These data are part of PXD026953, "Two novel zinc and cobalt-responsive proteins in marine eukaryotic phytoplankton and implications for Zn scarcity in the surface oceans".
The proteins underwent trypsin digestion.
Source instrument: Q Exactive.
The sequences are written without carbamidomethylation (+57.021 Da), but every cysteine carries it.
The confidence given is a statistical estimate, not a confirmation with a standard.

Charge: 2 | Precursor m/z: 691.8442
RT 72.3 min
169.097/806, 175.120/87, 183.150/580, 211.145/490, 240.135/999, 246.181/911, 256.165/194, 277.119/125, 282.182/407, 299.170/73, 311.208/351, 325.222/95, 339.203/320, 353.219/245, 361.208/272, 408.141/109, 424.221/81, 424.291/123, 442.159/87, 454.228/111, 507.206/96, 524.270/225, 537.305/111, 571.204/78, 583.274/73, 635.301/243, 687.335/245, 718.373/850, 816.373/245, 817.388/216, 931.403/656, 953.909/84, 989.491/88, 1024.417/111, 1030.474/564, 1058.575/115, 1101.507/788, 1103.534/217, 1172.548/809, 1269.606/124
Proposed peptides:
1. LPAAVDEYYDVK (almost certain, 99%)
PTMs: none | Theoretical neutral mass: 1381.6765 Da | Precursor mass error: -2.0 ppm | Matched intensity: 77% | Source protein: Uncharacterized protein (THAPSDRAFT_22547, B8C1S0) | Residues: 102-113
Peak assignments:
ion	m/z
y2	246.18
y3	361.21
y4	524.27
y5	687.34
y6	816.37
y7	931.40
y8	1030.47
y9	1101.51
y10	1172.55
y11	1269.61
y11²⁺	635.30
b2	211.15
b3	282.18
b4	353.22
a2	183.15
a4	325.22
PA internal	169.10
PAA internal	240.14
PAAV internal	339.20
DEY internal	408.14
YYD internal	442.16
PAAVD internal	454.23
VDEY internal	507.21
DEYY internal	571.20
PAAVDE internal	583.27